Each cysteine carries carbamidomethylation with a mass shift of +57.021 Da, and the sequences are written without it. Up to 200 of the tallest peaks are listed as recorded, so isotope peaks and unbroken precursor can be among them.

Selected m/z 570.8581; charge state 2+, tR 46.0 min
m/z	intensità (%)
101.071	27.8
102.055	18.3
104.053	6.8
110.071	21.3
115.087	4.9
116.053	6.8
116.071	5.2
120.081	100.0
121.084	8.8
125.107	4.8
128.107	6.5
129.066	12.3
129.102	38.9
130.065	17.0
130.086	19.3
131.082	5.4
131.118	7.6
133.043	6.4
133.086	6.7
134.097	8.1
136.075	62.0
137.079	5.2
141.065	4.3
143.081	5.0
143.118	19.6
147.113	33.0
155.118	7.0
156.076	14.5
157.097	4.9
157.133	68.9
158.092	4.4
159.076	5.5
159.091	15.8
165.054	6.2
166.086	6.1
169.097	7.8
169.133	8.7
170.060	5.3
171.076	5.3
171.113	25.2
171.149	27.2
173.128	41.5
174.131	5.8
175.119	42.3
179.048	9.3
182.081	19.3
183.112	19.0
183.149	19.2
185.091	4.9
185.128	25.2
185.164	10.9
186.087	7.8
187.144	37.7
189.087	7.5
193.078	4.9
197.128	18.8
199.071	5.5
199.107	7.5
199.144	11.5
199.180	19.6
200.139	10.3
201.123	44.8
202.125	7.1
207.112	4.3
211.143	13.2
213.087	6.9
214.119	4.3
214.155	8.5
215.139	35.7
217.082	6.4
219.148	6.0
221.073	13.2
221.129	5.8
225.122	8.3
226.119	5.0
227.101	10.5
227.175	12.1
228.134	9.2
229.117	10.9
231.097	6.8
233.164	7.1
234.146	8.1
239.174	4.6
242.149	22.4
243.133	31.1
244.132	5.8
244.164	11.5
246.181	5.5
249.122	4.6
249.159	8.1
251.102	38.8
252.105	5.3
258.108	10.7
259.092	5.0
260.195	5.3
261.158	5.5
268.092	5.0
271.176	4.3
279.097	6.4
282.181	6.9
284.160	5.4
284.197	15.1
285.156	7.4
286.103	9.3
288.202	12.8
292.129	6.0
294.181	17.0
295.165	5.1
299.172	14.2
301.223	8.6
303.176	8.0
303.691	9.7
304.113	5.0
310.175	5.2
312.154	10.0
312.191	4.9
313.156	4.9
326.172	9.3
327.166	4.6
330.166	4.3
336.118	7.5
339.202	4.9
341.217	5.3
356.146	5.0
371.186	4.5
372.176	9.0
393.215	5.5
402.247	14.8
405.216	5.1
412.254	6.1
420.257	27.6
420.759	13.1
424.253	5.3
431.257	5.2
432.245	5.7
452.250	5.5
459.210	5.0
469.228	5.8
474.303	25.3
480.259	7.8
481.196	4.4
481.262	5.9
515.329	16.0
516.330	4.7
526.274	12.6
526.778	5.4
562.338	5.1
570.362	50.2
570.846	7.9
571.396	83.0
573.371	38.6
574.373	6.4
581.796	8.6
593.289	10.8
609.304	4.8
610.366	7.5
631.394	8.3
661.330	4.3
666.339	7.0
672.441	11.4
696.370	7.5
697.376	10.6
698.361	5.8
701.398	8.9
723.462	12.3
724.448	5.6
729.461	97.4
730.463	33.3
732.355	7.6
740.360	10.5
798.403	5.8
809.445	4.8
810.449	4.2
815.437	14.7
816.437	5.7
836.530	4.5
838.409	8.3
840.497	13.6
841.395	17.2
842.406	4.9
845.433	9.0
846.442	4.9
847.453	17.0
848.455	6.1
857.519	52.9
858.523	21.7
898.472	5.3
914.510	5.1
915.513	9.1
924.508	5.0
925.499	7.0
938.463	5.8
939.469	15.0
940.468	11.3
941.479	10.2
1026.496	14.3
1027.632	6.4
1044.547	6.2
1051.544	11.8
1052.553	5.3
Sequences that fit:
#1 LGIQGVVSVIR - 99%
Mods: none; Molecular formula: C51H93N15O14; Explained intensity: 21%; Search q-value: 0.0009; Measured neutral mass: 1139.702 Da; Order not shown by the fragments: S8-V9
Assignments: y7 729.461 | y8 857.519 | y1 175.119 | y5 573.371 | y7 iso1 730.463 | Q immonium 101.071 | y8-H2O 2+ 420.257 | y4 474.303 | b2 171.113 | y8 iso1 858.523 | a2 143.118 | b3 284.197 | internal GIQ 299.172 | y8-NH3 840.497 | y8-H2O 2+ iso1 420.759 | y2 288.202 | y6 672.441 | internal QGV 285.156 | y5 iso1 574.373 | y10 1027.632 | b4 412.254 | b5-NH3 452.250 | y1-NH3 158.092 | y2-NH3 271.176

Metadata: Organism of origin: Arabidopsis thaliana. Sample conditions: material: anthers; time: flower stage 12-15; genotype: QQS overexpression (35S:QQS-Flag); extract: anti-FLAG immunoprecipitation. Digest: trypsin. Precursors were fragmented using HCD; instrument: LTQ.